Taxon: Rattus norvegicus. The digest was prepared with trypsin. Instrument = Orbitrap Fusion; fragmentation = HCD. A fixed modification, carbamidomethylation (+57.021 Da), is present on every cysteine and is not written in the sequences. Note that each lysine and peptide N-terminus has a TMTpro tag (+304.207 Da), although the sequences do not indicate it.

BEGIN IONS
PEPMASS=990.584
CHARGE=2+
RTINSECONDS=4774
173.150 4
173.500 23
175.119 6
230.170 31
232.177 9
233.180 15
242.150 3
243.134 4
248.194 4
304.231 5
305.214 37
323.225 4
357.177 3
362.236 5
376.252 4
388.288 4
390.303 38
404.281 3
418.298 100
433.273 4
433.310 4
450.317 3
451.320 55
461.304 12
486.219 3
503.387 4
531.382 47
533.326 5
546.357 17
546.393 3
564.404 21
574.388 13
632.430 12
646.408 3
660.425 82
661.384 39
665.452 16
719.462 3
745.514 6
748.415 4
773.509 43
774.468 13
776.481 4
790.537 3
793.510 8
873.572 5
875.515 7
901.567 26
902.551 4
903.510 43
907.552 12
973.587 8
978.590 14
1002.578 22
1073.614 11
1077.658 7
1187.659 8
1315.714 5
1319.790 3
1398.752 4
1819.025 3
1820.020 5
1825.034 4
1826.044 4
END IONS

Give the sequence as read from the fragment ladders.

The 2+ precursor at m/z 990.584 corresponds to a neutral mass of 1979.153 Da.

Stepping through the y ions from the C-terminus, beginning from water plus a proton (19.018):
y1 451.320: +432.302 = K(+304.21)
y2 564.404: +113.084 = L/I
y3 665.452: +101.048 = T
y4 793.510: +128.058 = Q
y5 907.552: +114.042 = N
y6 978.590: +71.038 = A
y7 1077.658: +99.068 = V
y9 1319.790: +242.132 = possibly E + L/I
How far from the last y ion to MH+? 660.37 = an unresolved gap

b series | from N-terminus | start H+ (1.007):
b1 418.298: +417.291 = L/I with the terminal +304.21
b2 546.357: +128.059 = Q
b3 661.384: +115.027 = D
b4 774.468: +113.084 = L/I
b5 903.510: +129.042 = E
b6 1002.578: +99.068 = V
b7 1073.614: +71.036 = A
b8 1187.659: +114.045 = N
b9 1315.714: +128.055 = Q
From the last b ion to the whole peptide (MH+, less water): 646.44 = an unresolved gap

Matched peptide: LQDLEVANQTLK. Calculated mass: 1979.155 Da. The steps do not tell L from I, so the letters chosen there are not shown by the ladders.

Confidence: 0.99
Ion assignments:
418.30,b1
451.32,y1
903.51,b5
661.38,b3
390.30,a1
305.21,tag ion
1002.58,b6
564.40,y2
546.36,b2
665.45,y3
978.59,y6
774.47,b4
907.55,y5
1073.61,b7
793.51,y4
1187.66,b8
1077.66,y7
875.52,a5
1315.71,b9
243.13,int LE
433.31,y1-18
1398.75,b10-18
776.48,y4-17
486.22,int QDLE
546.39,y2-18
1319.79,y9
357.18,int QDL